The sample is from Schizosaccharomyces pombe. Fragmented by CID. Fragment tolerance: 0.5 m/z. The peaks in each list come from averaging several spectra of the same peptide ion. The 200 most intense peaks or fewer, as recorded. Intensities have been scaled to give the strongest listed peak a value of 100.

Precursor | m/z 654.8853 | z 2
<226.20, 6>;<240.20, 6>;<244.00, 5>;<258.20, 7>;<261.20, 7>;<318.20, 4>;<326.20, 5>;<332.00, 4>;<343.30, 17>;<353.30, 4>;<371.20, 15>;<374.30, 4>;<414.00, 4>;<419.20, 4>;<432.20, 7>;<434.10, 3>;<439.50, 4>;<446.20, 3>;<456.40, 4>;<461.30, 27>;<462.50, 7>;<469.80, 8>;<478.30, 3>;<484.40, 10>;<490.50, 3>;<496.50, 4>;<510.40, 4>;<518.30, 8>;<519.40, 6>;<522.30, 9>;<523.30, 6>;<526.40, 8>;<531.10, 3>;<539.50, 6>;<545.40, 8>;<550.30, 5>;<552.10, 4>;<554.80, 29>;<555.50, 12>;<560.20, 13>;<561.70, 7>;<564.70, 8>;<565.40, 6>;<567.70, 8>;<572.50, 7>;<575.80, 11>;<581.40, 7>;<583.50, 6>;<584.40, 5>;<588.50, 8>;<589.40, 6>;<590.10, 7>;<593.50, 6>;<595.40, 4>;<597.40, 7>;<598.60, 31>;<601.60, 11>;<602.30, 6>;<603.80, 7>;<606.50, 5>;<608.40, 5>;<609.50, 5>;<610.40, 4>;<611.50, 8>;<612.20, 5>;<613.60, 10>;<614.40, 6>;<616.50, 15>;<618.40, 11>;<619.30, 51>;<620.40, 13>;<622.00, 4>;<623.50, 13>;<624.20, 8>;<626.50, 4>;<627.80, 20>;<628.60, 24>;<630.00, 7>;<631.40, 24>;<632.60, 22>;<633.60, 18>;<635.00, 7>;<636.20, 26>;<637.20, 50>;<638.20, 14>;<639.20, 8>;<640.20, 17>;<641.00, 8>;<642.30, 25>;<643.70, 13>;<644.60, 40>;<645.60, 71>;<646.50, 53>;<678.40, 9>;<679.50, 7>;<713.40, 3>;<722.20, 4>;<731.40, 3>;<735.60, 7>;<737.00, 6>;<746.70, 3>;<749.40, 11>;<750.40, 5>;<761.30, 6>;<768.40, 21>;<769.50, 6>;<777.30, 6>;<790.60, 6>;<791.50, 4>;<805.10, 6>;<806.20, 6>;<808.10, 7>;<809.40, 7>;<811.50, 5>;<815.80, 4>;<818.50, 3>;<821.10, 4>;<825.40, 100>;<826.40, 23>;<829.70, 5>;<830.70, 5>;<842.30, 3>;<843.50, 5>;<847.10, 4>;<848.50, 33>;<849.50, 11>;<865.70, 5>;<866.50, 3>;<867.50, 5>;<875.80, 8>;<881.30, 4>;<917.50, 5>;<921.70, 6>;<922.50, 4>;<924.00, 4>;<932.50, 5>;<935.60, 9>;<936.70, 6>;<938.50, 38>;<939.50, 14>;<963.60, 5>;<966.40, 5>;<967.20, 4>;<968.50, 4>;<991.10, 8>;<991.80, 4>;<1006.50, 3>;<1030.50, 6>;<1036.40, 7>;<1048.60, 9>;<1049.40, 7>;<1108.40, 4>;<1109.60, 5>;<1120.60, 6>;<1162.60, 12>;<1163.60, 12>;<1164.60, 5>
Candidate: ISGLIGHAVSLNK (confidence 99%)
Elemental formula: C58H101N17O17; Cleavages seen: 12 of 12; Protein match: Protein transport protein sec23-1 (sec231, O74873); Organism: Schizosaccharomyces pombe
Peak labels: 261.20 y2+; 374.30 y3+; 461.30 y4+; 560.20 y5+; 631.40 y6+; 768.40 y7+; 825.40 y8+; 938.50 y9+; 554.80 y11++; 598.60 y12++; 258.20 b3+; 371.20 b4+; 484.40 b5+; 678.40 b7+; 749.40 b8+; 848.50 b9+; 935.60 b10+; 1048.60 b11+; 1162.60 b12+; 240.20 b3-H2O+; 731.40 b8-H2O+; 917.50 b10-H2O+; 343.30 a4+; 645.60 p-H2O++; 769.50 y7+ 13C; 826.40 y8+ 13C; 849.50 b9+ 13C; 936.70 b10+ 13C; 939.50 y9+ 13C; 1049.40 b11+ 13C